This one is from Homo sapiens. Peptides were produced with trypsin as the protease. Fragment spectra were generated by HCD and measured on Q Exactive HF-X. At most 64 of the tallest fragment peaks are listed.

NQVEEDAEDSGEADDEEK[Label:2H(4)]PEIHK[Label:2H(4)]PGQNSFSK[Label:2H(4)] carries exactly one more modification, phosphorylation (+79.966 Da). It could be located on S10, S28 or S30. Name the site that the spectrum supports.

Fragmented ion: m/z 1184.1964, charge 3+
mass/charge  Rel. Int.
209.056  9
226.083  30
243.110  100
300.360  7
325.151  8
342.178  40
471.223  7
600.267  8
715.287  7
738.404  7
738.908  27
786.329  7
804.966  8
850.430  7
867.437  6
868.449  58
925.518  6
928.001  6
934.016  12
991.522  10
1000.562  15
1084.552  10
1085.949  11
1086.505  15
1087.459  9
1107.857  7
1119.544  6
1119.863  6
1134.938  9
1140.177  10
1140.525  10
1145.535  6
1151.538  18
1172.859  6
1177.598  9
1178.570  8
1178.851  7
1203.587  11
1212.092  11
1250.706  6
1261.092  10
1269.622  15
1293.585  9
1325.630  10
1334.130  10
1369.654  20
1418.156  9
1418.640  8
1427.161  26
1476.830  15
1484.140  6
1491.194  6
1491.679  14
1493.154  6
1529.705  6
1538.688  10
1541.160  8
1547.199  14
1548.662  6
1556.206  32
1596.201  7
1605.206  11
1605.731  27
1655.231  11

Site: S10. Peptide: NQVEEDAEDS[Phospho]GEADDEEK[Label:2H(4)]PEIHK[Label:2H(4)]PGQNSFSK[Label:2H(4)]. y13^2 at 738.908, y8 at 868.449 and y13 at 1476.830 can be explained by S10 but not by S28. Placement on S10 fits y13^2 at 738.908, y8 at 868.449 and y13 at 1476.830; placement on S30 does not.

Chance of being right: 0.99
Ions assigned: 226.083 -> b2-17 | 243.110 -> b2 | 325.151 -> b3-17 | 342.178 -> b3 | 471.223 -> b4 | 600.267 -> b5 | 715.287 -> b6 | 738.908 -> y13^2 | 786.329 -> b7 | 804.966 -> y14^2 | 850.430 -> y8-18 | 868.449 -> y8 | 934.016 -> y16^2 | 991.522 -> y17^2 | 1000.562 -> y9 | 1084.552 -> y19^2 | 1151.538 -> precursor-98^3 | 1177.598 -> y21^2 | 1212.092 -> y22-98^2 | 1250.706 -> y11 | 1261.092 -> y22^2 | 1269.622 -> y23-98^2 | 1334.130 -> y24-98^2 | 1369.654 -> y25-98^2 | 1418.640 -> y25^2 | 1427.161 -> y26-98^2 | 1476.830 -> y13 | 1491.679 -> y27-98^2 | 1556.206 -> y28-98^2 | 1596.201 -> y28-18^2 | 1605.206 -> y28^2 | 1605.731 -> y29-98^2